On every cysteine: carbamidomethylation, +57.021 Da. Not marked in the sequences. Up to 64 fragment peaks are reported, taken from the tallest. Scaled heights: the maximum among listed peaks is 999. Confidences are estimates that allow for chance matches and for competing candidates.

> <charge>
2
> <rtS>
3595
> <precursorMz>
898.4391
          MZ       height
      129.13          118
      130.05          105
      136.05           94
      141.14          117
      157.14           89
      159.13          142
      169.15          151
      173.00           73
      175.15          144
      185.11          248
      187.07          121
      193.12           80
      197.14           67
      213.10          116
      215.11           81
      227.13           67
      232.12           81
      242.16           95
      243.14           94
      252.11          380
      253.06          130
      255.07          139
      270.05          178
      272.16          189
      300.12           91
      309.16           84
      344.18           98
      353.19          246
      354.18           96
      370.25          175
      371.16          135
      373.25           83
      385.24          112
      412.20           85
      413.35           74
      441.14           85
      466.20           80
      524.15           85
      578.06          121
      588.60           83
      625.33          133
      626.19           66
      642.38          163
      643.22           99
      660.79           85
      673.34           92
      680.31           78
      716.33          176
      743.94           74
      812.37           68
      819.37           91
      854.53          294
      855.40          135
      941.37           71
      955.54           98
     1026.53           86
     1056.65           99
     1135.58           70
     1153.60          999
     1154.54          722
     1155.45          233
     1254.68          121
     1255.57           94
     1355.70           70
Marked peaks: {"y1 +R": 175.15, "y2 +P": 272.16, "y3 +I": 385.24, "y5 +EQ": 642.38, "y7 +PD": 854.53, "y8 +T": 955.54, "y9 +T": 1056.65, "y10 +P": 1153.60, "y11 +T": 1254.68, "y12 +T": 1355.70, "b3 +(ac)-TEP": 370.25, "b4 +A": 441.14, "y1-H2O": 157.14, "y10-H2O": 1135.58, "b2-H2O or y2-NH3": 255.07, "b6-H2O or y5-NH3": 625.33, "y7 iso1": 855.40, "y11 iso1": 1255.57}
Candidate sequences:
1. (ac)-TEPATTPTTPDEQIPR (0.99)
Precursor mass error: +0.0 ppm
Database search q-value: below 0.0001
Source protein: Leucine--tRNA ligase (leuS, A0R7H5)
Species: Mycolicibacterium smegmatis

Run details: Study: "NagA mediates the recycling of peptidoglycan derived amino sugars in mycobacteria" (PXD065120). Sample source (organism): Mycolicibacterium smegmatis. Recorded for this sample: material: whole cells; medium: Middlebrook 7H9; time: mid-exponential phase (OD600 0.8); genotype: nagA deletion mutant. Proteins were proteolysed with trypsin. Acquisition was done on Orbitrap Fusion. Expect fragment mass errors of up to 0.5 m/z.